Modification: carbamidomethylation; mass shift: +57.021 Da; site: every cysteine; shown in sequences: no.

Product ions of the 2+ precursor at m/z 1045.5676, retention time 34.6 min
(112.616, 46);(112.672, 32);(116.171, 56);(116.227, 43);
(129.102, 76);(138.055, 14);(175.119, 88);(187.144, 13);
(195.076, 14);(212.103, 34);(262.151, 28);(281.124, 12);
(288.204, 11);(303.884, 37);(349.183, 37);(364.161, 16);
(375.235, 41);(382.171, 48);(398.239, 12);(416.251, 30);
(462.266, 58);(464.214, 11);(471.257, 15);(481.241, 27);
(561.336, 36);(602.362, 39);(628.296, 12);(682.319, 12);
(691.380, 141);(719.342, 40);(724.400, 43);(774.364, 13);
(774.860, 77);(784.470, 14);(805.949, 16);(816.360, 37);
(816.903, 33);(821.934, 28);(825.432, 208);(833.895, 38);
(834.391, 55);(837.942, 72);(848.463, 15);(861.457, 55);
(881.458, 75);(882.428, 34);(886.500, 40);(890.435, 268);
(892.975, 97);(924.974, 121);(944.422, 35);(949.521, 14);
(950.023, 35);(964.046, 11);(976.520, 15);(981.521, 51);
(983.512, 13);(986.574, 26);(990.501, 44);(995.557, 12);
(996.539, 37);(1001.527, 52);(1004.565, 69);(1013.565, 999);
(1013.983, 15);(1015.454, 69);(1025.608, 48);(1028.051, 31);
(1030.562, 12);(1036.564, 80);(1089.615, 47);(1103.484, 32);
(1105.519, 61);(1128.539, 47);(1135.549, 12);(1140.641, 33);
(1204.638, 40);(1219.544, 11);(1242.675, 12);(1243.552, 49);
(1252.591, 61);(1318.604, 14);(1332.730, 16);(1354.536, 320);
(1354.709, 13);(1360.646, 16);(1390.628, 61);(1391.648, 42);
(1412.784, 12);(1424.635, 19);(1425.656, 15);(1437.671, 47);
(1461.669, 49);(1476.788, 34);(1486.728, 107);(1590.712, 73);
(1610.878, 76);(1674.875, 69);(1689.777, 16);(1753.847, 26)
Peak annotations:
  175.119 y1 +R
  288.204 y2 +L
  375.235 y3 +S
  602.362 y5 +NI
  848.463 y7 +M(+15.99)V
  976.520 y8 +Q
  1089.615 y9 +L
  1204.638 y10 +D
  1332.730 y11 +K
  1476.788 y13 +GS
  1674.875 y15 +PT
  837.942 y15^2
  881.458 y16^2 +S
  924.974 y17^2 +S
  981.521 y18^2 +I
  416.251 b4
  886.500 b9
  1001.527 b10 +D
  1242.675 b12 +LQ
  784.470 y7-CH4SO
  1025.608 y9-CH4SO
  1140.641 y10-CH4SO
  1412.784 y13-CH4SO
  1610.878 y15-CH4SO
  805.949 y15-CH4SO^2
  398.239 b4-H2O
  983.512 b10-H2O
  892.975 b17-H2O^2
  949.521 b18-H2O^2
  1013.565 precursor-CH4SO^2
  1036.564 precursor-H2O^2
Rank 1: KISSPTGSKDLQM(+15.99)VNISLR (prob. 0.99)
Mods: oxidation on M13
Calculated mass: 2089.1201 Da
Cleavages seen: 14 of 18
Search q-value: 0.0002
Protein: Prohibitin-2 (PHB2, Q99623)
Protein positions: 89-107
Organism: Homo sapiens
Order not shown by the fragments: P5-T6, G7-S8, M13-V14, N15-I16

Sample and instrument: Material from Homo sapiens was analysed. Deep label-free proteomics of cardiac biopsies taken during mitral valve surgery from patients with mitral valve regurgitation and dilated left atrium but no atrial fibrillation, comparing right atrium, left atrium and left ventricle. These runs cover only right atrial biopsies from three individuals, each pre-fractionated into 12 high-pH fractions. The proteins had been digested by trypsin. How were the spectra acquired? On Q Exactive, using HCD.